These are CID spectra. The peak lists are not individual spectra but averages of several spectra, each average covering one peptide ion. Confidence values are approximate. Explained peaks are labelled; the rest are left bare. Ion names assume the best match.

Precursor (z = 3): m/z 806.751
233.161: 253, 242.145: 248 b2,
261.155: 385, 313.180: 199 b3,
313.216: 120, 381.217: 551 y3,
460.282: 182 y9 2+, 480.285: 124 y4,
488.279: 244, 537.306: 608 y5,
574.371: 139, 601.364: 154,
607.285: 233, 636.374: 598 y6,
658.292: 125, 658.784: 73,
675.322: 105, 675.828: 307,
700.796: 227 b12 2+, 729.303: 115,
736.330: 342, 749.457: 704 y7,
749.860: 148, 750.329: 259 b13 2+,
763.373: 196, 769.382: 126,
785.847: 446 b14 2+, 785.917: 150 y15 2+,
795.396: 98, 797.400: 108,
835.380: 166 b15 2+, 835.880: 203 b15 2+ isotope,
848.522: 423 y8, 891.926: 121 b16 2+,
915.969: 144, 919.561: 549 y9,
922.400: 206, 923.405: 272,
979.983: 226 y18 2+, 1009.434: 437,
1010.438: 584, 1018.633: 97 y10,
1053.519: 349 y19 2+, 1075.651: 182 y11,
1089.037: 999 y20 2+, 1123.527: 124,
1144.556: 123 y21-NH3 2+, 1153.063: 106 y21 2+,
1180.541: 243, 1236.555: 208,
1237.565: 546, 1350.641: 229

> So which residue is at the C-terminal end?
Lysine, written K.

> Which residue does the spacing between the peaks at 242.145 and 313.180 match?
Between the peaks lies a gap of 71.035, matching alanine (A), for which the residue mass is 71.037.

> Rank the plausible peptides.
IQAFEC[Carbamidomethyl]VHDGWGVAVLVGVPHK
Probability: 99%

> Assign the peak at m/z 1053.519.
At m/z 1053.519: y19 2+, corresponding to the last 19 residues (FECVHDGWGVAVLVGVPHK), charge 2+.